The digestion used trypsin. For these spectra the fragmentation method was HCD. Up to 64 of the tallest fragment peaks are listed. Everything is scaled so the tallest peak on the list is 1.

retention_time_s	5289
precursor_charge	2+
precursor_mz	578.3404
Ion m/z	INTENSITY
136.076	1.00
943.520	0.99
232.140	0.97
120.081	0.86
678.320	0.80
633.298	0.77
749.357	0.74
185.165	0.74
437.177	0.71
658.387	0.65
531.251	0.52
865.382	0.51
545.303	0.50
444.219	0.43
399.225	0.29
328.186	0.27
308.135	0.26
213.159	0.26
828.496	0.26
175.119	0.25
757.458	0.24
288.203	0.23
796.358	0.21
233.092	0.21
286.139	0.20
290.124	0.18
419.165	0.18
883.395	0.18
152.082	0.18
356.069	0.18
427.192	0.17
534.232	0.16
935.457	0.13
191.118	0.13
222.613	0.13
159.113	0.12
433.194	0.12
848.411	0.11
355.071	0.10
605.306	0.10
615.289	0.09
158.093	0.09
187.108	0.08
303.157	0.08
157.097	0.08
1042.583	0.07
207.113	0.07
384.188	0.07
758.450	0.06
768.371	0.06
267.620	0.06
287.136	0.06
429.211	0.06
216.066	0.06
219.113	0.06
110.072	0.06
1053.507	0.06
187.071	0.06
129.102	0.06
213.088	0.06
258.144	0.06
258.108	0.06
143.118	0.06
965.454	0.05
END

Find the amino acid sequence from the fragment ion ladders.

The precursor's neutral mass is 1154.666 Da, given m/z 578.3404 and charge 2+.

y series read C-terminus first; origin at water plus a proton (19.018):
y1 175.119: +156.101 = R
y2 288.203: +113.084 = L/I
y? 545.303: +257.100 = perhaps A + W, or C(+57.02) + P, or E + Q (order unknown)
y? 658.387: +113.084 = L/I
y? 757.458: +99.071 = V
y? 828.496: +71.038 = A
y? 943.520: +115.024 = D
y? 1042.583: +99.063 = V
Step from the final y ion to the whole peptide (MH+): 113.09 = L/I

Stepping through the b ions from the N-terminus, beginning from a proton (1.007):
b2 213.159: +212.152 = perhaps L/I + V (order unknown)
b3 328.186: +115.027 = D
b4 399.225: +71.039 = A

That gives LVDAVL<gap 257.100>LR; these steps do not settle the rest. Any L could be I.

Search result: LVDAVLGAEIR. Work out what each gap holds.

The gap of 257.100 is GAE, calculated 257.101.
Its calculated mass is 1154.666 Da, and the precursor gives 1154.666.

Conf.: 0.99
Ions assigned: 158.093 y(1)-NH3 | 175.119 y(1) | 185.165 a(2) | 213.159 b(2) | 258.108 GAE internal | 286.139 VDA internal | 288.203 y(2) | 328.186 b(3) | 399.225 b(4) | 545.303 y(5) | 658.387 y(6) | 757.458 y(7) | 828.496 y(8) | 943.520 y(9) | 1042.583 y(10)